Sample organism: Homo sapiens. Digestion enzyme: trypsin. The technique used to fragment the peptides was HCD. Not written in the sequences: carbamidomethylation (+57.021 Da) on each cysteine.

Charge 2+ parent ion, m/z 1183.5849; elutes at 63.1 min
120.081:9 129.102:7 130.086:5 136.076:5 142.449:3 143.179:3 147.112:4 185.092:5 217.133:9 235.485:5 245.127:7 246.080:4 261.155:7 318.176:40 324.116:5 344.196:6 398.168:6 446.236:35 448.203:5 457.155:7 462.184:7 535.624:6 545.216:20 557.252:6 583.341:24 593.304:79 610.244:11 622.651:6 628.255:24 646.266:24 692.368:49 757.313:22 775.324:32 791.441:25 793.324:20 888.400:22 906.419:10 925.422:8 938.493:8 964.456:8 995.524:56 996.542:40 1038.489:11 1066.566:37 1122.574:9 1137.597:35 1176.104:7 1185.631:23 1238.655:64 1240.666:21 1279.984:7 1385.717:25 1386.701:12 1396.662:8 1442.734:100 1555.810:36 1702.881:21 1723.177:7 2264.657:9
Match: DSTGTTTFLGFTAAGFVVFQGNK
Certainty: 99%
Alternatives: none in contention
Modifications: none
Error: -1.6 ppm
Cleavages seen: 17 of 22
Species: Homo sapiens
Residues the ladder does not order: D1-T5
Peak annotations: 1442.734 is y14; 593.304 is y5; 1238.655 is y12; 995.524 is y9; 692.368 is y6; 318.176 is y3; 1066.566 is y10; 1555.810 is y15; 1137.597 is y11; 446.236 is y4; 1385.717 is y13; 791.441 is y7; 646.266 is b7-H2O; 1702.881 is y16; 793.324 is b8-H2O; 545.216 is b6-H2O; 906.419 is b9-H2O; 120.081 is immonium F; 938.493 is y8; 261.155 is y2; 462.184 is b5; 129.102 is y1-H2O; 130.086 is y1-NH3; 147.112 is y1